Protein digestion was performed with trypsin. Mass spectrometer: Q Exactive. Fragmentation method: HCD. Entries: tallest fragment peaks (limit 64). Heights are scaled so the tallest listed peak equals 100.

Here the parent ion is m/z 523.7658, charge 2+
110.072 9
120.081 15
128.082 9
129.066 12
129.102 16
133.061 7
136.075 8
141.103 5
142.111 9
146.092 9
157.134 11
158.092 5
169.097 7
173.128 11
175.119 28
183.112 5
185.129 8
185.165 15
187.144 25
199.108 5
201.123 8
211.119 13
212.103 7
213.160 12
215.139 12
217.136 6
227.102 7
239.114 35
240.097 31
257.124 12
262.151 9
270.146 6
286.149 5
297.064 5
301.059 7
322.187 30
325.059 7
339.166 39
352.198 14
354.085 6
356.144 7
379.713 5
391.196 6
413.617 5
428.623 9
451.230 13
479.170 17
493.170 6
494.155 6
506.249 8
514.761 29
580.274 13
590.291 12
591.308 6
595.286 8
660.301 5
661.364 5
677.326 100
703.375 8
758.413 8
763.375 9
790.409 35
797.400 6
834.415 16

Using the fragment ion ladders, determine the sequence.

Precursor neutral mass is 1045.517 Da (m/z 523.7658, charge state 2+).

Series: y; read from: C-terminus; start: water plus a proton (19.018):
y1 175.119: +156.101 = R
y2 322.187: +147.068 = F
y3 451.230: +129.043 = E
y4 580.274: +129.044 = E
y5 677.326: +97.052 = P
y6 790.409: +113.083 = L/I
Remainder from the last y ion to MH+: 256.12 = perhaps Q + Q

That gives {256.12}LPEEFR; these steps do not settle the rest. L stands for leucine or isoleucine, which have the same mass.

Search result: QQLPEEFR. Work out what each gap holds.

Gap 256.12 -> QQ (256.117)
The peptide's calculated mass is 1045.519 Da.

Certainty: 99%
Fragment ions:
ion	m/z
imm F	120.081
y1-NH3	158.092
y1	175.119
internal PE-CO	199.108
internal PE	227.102
b2-H2O	239.114
b2-NH3	240.097
b2	257.124
y2	322.187
y5(2+)	339.166
b3-H2O	352.198
internal PEE	356.144
y3	451.230
precursor-H2O(2+)	514.761
y4	580.274
y5-NH3	660.301
y5	677.326
y6	790.409